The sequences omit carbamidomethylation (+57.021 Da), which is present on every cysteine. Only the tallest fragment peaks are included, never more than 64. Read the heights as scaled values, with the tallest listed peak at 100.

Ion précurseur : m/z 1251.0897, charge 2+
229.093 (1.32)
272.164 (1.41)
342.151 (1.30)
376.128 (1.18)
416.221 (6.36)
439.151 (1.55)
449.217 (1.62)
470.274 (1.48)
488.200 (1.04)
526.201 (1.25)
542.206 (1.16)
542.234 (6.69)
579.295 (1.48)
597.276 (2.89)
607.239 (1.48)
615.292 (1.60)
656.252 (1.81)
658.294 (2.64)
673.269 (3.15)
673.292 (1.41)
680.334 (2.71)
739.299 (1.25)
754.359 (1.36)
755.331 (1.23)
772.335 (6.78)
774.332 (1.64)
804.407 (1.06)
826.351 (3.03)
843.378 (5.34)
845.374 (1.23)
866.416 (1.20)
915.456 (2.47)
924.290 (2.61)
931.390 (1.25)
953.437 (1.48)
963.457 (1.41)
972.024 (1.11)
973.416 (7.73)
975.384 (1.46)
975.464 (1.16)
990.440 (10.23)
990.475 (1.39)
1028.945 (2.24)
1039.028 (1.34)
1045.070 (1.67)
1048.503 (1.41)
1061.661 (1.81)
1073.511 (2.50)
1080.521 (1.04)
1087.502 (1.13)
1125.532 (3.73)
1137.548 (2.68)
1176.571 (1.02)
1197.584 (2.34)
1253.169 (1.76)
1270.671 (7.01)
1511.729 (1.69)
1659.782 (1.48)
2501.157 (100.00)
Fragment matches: y4 416.221, y5 579.295, y6 680.334, y7 866.416, y8 953.437, y10 1125.532, y14 1511.729, b2 229.093, b5 542.234, b6 673.269, b7 772.335, b8 843.378, b9 990.440, b10 1087.502, b6-NH3 656.252, b8-NH3 826.351, b9-NH3 973.416, precursor 2501.157
Matches:
1. NNQGQMVAFPAFATASWTYGSPR 0.99
Modified residues: none
Monoisotopic mass: 2500.1594 Da
Explained intensity: 70%
Bonds covered: 13 of 22
Order taken from the database: Q3-Q5, A11-A13, T14-A15, G20-R23

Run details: Material from Caulobacter vibrioides NA1000 was analysed. Washed cell pellets lysed by pressure disruption with 0.01% SDS; FASP with DTT/iodoacetamide and overnight trypsin digestion; nanoElute C18 25 cm nano-LC coupled to timsTOF Pro, DDA-PASEF, Mascot search. The sample: strain: NA1000; material: whole cells. Digestion was done with trypsin. The mass spectrometer was timsTOF Pro.